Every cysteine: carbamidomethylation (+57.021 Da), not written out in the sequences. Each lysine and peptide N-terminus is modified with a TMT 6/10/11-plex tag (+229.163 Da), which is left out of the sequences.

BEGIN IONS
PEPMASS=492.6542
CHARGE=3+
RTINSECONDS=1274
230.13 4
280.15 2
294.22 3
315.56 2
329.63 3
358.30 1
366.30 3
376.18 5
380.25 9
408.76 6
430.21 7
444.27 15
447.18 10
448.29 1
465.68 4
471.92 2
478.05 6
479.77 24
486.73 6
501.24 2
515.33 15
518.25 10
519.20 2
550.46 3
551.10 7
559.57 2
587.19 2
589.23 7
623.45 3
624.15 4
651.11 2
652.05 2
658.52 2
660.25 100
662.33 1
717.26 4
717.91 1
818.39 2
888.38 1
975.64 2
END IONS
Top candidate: KATGAAAAK
Confidence: confident, 99%
Elemental formula: C57[13C]12H121N14[15N]3O17; Precursor error: -2.2 ppm; Cleavages seen: 8 of 8; Stretches of unproven order: none
What each peak is: 376.18 = y1, 447.18 = y2, 518.25 = y3, 589.23 = y4, 660.25 = y5, 717.26 = y6, 818.39 = y7, 294.22 = b1²⁺, 329.63 = b2²⁺, 380.25 = b3²⁺, 408.76 = b4²⁺, 444.27 = b5²⁺, 479.77 = b6²⁺, 515.33 = b7²⁺, 430.21 = y2-NH3, 486.73 = parent-H2O³⁺, 448.29 = y2 13C, 519.20 = y3 13C

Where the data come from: Material from Sus scrofa domesticus was analysed. Conditions of this sample: material: lung tissue; tmt mix: control and hydrogen sulfide inhalation lung samples; fraction: fraction 4. Digestion was done with trypsin. These are CID spectra acquired on Orbitrap Fusion Lumos. Fragments were measured at unit resolution, so match them within 0.5 m/z.